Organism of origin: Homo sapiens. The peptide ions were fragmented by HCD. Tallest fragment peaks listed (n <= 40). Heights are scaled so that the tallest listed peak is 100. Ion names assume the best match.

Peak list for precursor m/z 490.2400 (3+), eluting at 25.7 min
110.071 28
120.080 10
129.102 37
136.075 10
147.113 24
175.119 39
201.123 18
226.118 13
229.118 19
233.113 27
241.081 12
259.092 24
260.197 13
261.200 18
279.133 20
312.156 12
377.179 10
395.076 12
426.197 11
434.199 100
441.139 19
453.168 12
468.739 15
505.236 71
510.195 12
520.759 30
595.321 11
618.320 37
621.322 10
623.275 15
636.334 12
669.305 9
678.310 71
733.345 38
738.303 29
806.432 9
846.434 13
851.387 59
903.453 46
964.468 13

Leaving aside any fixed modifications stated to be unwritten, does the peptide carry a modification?
No, nothing to report.

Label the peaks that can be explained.
m/z 175.119: y1 +R
m/z 377.179: y3 +SD
m/z 434.199: y4 +G
m/z 505.236: y5 +A
m/z 618.320: y6 +L
m/z 733.345: y7 +D
m/z 846.434: y8 +I
m/z 903.453: y9 +G
m/z 520.759: y10^2 +H
m/z 678.310: y13^2 +GEE
m/z 623.275: b6
m/z 851.387: b8 +ID
m/z 426.197: b8^2
m/z 964.468: b9 +L
m/z 669.305: y13-18^2
m/z 201.123: int. ID-28
m/z 229.118: int. ID
m/z 241.081: int. EE-18
m/z 259.092: int. EE
m/z 453.168: int. GEEH
m/z 110.071: imm. H

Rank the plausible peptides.
IGEEHGIDLAGSDR
Certainty: 99%
Also possible: nothing close

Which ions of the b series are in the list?
b6, b8 and b9.

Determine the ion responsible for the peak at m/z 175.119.
Ion y1 is the peak at m/z 175.119: the last residue (R), charge 1+.

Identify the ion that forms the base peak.
What appears at m/z 434.199 is y4, namely the last 4 residues (GSDR), charge 1+.

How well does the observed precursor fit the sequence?
m/z calculated: 490.2391. Resulting error: +1.9 ppm.